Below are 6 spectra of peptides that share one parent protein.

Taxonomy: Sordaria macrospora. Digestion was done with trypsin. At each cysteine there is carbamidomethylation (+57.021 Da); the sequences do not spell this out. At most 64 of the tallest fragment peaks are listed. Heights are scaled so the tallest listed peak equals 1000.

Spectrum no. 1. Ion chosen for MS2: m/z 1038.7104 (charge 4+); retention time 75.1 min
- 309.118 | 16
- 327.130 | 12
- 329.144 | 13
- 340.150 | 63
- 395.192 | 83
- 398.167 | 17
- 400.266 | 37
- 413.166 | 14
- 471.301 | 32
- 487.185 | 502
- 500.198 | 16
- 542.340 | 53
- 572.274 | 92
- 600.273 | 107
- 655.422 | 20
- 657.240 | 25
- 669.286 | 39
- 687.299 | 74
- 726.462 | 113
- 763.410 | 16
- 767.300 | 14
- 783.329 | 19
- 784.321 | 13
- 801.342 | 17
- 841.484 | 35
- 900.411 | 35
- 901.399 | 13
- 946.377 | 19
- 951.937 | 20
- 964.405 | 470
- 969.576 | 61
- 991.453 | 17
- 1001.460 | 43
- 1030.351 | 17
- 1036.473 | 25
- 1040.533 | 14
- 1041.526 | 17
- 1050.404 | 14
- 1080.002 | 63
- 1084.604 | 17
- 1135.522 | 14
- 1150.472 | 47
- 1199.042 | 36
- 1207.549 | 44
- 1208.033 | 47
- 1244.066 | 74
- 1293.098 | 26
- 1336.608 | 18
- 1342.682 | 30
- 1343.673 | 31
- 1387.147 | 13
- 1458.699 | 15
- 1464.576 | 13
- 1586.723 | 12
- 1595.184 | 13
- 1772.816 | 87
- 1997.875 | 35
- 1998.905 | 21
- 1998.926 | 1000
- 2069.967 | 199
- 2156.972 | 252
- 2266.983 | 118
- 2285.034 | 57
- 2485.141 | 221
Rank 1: [-17.0265]-QLDM[+15.9949]LSNYWDDTSVAEQSAPEGEEDEEDKDALAAKPR, probability 0.99
Ions assigned: 329.144 -> int(AEQ); 340.150 -> b3+; 400.266 -> y3+; 413.166 -> int(PEGE); 471.301 -> y4+; 487.185 -> b4+; 542.340 -> y5+; 572.274 -> a5+; 600.273 -> b5+; 655.422 -> y6+; 669.286 -> b6-H2O+; 687.299 -> b6+; 726.462 -> y7+; 783.329 -> b7-H2O+; 784.321 -> b7-NH3+; 801.342 -> b7+; 841.484 -> y8+; 900.411 -> b8-CH4SO+; 964.405 -> b8+; 969.576 -> y9+; 991.453 -> y18-NH3++; 1001.460 -> y28+++; 1084.604 -> y10+; 1150.472 -> b9+; 1199.042 -> y22-NH3++; 1207.549 -> y22++; 1342.682 -> y12+; 1464.576 -> b12-NH3+; 1772.816 -> y16+; 1998.926 -> y18+; 2069.967 -> y19+; 2156.972 -> y20+; 2285.034 -> y21+; 2485.141 -> y23+

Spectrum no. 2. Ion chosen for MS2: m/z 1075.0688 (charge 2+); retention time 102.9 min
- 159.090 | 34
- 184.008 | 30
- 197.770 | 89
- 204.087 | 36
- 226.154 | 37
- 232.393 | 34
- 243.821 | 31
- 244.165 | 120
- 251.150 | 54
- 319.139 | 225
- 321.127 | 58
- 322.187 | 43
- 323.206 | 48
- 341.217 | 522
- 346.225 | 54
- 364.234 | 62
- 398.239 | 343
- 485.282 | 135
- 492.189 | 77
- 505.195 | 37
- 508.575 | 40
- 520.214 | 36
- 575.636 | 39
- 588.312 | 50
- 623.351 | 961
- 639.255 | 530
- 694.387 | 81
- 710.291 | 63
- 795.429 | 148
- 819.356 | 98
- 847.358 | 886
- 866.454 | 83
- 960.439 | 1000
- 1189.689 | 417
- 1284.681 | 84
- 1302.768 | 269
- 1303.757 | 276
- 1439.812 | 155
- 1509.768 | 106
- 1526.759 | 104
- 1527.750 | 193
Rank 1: [+42.0106]-MFGNFAHLIPLATAPQGPPK, probability 0.98
Ions assigned: 226.154 -> y2-H2O+; 244.165 -> y2+; 251.150 -> int(HL); 319.139 -> int(FGN); 321.127 -> b2+; 322.187 -> int(AHL); 323.206 -> y3-H2O+; 341.217 -> y3+; 364.234 -> int(HLI); 398.239 -> y4+; 492.189 -> b4+; 623.351 -> y6+; 639.255 -> b5+; 694.387 -> y7+; 710.291 -> b6+; 795.429 -> y8+; 819.356 -> a7+; 847.358 -> b7+; 960.439 -> b8+; 1189.689 -> y12+; 1302.768 -> y13+; 1439.812 -> y14+; 1509.768 -> b14-NH3+; 1526.759 -> b14+

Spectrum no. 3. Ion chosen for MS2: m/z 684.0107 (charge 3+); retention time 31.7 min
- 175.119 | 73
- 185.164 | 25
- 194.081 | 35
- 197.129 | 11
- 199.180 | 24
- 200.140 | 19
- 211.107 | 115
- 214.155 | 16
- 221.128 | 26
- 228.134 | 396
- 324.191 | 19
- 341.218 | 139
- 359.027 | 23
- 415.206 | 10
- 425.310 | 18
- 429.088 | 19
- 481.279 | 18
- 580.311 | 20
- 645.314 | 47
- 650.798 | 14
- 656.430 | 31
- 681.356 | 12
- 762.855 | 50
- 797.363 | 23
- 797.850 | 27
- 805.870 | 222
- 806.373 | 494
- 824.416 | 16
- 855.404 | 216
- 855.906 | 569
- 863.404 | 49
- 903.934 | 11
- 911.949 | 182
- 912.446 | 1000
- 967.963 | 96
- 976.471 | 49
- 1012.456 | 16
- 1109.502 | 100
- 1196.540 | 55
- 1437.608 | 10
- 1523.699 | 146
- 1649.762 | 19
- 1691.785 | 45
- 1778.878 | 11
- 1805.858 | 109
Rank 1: VQLVSGNRSPGCNTYLER, probability 0.99
Ions assigned: 175.119 -> y1+; 200.140 -> a2+; 211.107 -> b2-NH3+; 228.134 -> b2+; 324.191 -> b3-NH3+; 341.218 -> b3+; 415.206 -> int(SGNR); 580.311 -> y4+; 681.356 -> y5+; 797.363 -> y14-NH3++; 805.870 -> y14++; 855.404 -> y15++; 911.949 -> y16++; 1012.456 -> y8+; 1109.502 -> y9+; 1196.540 -> y10+; 1523.699 -> y13+; 1691.785 -> y15-H2O+; 1805.858 -> y16-NH3+

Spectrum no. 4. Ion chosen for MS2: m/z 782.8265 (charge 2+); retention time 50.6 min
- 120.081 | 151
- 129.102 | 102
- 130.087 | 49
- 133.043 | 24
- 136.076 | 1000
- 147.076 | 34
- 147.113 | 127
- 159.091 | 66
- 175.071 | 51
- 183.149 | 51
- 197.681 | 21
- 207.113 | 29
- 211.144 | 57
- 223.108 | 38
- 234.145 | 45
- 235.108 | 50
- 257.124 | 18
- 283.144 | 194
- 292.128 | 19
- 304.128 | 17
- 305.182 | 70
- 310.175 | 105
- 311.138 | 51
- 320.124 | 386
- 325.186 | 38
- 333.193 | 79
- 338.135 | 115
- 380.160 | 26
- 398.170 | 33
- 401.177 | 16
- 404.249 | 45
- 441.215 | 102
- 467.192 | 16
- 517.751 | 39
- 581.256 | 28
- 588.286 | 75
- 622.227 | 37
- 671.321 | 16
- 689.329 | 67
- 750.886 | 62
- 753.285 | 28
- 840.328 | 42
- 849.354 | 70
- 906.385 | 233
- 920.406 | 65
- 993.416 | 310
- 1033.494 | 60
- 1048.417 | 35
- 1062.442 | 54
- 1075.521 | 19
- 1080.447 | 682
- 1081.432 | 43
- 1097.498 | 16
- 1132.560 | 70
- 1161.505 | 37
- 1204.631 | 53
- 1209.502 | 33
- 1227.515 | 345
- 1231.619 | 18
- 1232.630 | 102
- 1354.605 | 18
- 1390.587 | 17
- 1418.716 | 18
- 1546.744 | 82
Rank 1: SSYFSSGCTFMYK, probability 0.99
Ions assigned: 120.081 -> imm(F); 129.102 -> y1-H2O+; 130.087 -> y1-NH3+; 133.043 -> imm(C(cam)); 136.076 -> imm(Y); 147.076 -> a2+; 147.113 -> y1+; 175.071 -> b2+; 207.113 -> int(FS-CO); 235.108 -> int(FS); 283.144 -> int(YF-CO); 310.175 -> y2+; 311.138 -> int(YF); 320.124 -> b3-H2O+; 338.135 -> b3+; 380.160 -> int(SYF-H2O); 398.170 -> int(SYF); 441.215 -> y3+; 467.192 -> b4-H2O+; 588.286 -> y4+; 671.321 -> y5-H2O+; 689.329 -> y5+; 849.354 -> y6+; 906.385 -> y7+; 993.416 -> y8+; 1062.442 -> y9-H2O+; 1080.447 -> y9+; 1209.502 -> y10-H2O+; 1227.515 -> y10+; 1390.587 -> y11+

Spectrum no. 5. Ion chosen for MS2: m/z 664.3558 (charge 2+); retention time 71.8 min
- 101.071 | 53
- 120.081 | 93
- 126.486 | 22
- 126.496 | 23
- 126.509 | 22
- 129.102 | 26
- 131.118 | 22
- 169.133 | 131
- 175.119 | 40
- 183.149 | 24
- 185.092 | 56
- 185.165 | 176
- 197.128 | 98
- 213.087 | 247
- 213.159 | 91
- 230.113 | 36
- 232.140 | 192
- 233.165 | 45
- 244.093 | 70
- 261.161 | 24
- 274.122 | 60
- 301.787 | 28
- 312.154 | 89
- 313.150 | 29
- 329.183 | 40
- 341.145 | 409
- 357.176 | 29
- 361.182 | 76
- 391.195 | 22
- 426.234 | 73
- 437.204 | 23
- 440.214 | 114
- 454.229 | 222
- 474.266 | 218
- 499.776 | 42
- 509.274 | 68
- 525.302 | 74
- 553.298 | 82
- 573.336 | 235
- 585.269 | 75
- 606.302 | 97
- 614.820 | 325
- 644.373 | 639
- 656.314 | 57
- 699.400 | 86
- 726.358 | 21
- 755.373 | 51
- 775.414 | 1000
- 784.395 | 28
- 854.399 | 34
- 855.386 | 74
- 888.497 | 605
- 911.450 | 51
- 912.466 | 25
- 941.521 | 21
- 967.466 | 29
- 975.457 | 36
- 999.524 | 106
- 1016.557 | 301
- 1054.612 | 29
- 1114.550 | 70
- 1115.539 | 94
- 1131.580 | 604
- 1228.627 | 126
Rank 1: VPDQLMAVLEGR, probability 0.99
Ions assigned: 101.071 -> imm(Q); 169.133 -> a2+; 175.119 -> y1+; 185.092 -> int(PD-CO); 185.165 -> int(VL-CO); 197.128 -> b2+; 213.087 -> int(PD); 213.159 -> int(VL); 232.140 -> y2+; 244.093 -> int(DQ); 312.154 -> b3+; 341.145 -> int(PDQ); 357.176 -> int(DQL); 361.182 -> y3+; 440.214 -> b4+; 454.229 -> int(PDQL); 474.266 -> y4+; 499.776 -> y9-H2O++; 525.302 -> a5+; 553.298 -> b5+; 573.336 -> y5+; 585.269 -> int(PDQLM); 606.302 -> y11-NH3++; 614.820 -> y11++; 644.373 -> y6+; 755.373 -> b7+; 775.414 -> y7+; 888.497 -> y8+; 999.524 -> y9-NH3+; 1016.557 -> y9+; 1114.550 -> y10-NH3+; 1131.580 -> y10+; 1228.627 -> y11+

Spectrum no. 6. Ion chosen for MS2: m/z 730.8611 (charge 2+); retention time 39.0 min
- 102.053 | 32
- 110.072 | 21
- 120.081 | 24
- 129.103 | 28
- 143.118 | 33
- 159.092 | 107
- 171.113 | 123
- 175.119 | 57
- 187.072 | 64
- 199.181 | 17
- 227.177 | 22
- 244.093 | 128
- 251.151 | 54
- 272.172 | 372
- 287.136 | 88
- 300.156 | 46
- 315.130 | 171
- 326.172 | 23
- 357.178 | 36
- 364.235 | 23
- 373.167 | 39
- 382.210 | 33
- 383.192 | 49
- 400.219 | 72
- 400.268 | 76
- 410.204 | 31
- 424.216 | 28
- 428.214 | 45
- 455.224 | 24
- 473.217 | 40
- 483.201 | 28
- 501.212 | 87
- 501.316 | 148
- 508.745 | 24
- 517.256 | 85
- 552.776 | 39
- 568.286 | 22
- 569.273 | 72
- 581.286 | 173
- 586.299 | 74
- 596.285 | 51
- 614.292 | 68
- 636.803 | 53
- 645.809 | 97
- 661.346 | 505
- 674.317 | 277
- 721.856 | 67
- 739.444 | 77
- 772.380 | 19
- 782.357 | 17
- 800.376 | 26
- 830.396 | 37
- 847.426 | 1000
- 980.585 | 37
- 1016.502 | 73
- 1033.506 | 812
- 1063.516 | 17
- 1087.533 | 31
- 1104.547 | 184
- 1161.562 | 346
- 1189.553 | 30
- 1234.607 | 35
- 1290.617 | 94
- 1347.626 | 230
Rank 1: IGEGAWWCTKPR, probability 0.99
Ions assigned: 143.118 -> a2+; 159.092 -> imm(W); 171.113 -> b2+; 175.119 -> y1+; 187.072 -> int(GE); 244.093 -> int(GEG); 272.172 -> y2+; 300.156 -> b3+; 315.130 -> int(GEGA); 357.178 -> b4+; 373.167 -> int(WW); 400.219 -> a5+; 400.268 -> y3+; 410.204 -> b5-H2O+; 424.216 -> y6++; 428.214 -> b5+; 501.316 -> y4+; 508.745 -> y7-NH3++; 517.256 -> y7++; 552.776 -> y8++; 581.286 -> y9++; 586.299 -> a6+; 596.285 -> b6-H2O+; 614.292 -> b6+; 636.803 -> y10-H2O++; 645.809 -> y10++; 661.346 -> y5+; 674.317 -> y11++; 721.856 -> precursor-H2O++; 772.380 -> a7+; 782.357 -> b7-H2O+; 800.376 -> b7+; 830.396 -> y6-NH3+; 847.426 -> y6+; 1033.506 -> y7+; 1104.547 -> y8+; 1161.562 -> y9+; 1189.553 -> b10+; 1290.617 -> y10+; 1347.626 -> y11+

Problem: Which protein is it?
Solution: Uncharacterized protein (SMACR_08289, A0A8S8ZPF2).

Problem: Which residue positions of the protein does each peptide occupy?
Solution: MFGNFAHLIPLATAPQGPPK (1-20), VQLVSGNRSPGCNTYLER (119-136), QLDMLSNYWDDTSVAEQSAPEGEEDEEDKDALAAKPR (174-210), SSYFSSGCTFMYK (263-275), IGEGAWWCTKPR (347-358), VPDQLMAVLEGR (507-518).

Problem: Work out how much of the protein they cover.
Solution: 18% coverage, from 112 of 630 residues.